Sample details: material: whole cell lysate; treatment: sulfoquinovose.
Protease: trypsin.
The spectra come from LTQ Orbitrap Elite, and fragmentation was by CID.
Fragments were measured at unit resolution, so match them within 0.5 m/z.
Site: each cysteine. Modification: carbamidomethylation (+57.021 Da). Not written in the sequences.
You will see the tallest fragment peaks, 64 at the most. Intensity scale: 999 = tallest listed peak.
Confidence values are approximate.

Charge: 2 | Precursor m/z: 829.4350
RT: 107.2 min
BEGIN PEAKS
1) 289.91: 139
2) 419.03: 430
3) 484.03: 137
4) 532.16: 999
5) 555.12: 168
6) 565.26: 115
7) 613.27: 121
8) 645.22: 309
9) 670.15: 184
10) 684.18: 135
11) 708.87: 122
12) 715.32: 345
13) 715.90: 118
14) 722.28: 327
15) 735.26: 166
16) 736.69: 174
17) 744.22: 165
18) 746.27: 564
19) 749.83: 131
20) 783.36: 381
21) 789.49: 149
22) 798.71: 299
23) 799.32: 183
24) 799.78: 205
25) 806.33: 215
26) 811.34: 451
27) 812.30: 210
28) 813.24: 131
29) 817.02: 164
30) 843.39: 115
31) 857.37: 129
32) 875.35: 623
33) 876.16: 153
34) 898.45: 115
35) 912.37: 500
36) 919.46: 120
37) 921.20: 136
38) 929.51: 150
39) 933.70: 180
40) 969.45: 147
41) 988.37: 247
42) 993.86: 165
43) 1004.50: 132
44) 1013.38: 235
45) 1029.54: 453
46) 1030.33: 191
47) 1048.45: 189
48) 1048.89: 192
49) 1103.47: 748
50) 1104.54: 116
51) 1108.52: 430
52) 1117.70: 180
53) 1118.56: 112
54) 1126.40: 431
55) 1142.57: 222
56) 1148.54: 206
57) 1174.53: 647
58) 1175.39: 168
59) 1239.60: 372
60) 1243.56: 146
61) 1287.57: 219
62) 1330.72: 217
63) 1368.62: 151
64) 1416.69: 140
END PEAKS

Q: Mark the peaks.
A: 289.91 [y(2) +DR]; 419.03 [y(3) +E]; 532.16 [y(4) +L]; 645.22 [y(5) +L]; 746.27 [y(6) +T]; 875.35 [y(7) +E]; 988.37 [y(8) +L]; 1103.47 [y(9) +D]; 1174.53 [y(10) +A]; 1287.57 [y(11) +L]; 1416.69 [y(12) +E]; 708.87 [y(12)²⁺]; 744.22 [y(13)²⁺ +A]; 484.03 [b(5)]; 555.12 [b(6) +A]; 670.15 [b(7) +D]; 783.36 [b(8) +L]; 912.37 [b(9) +E]; 1013.38 [b(10) +T]; 1126.40 [b(11) +L]; 1239.60 [b(12) +L]; 1368.62 [b(13) +E]; 857.37 [y(7)-H2O]; 1108.52 [b(11)-H2O]; 876.16 [y(7) M+1]; 1104.54 [y(9) M+1]; 1175.39 [y(10) M+1]

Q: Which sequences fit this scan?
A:
  AVAELADLETLLEDR, 0.99

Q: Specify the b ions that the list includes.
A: b5, b6, b7, b8, b9, b10, b11, b12 and b13.

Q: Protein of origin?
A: Peptide chain release factor 1 (prfA, A0AAX2QNT1, Rhizobium laguerreae), residues 55 to 69 (shared; other genes: 1).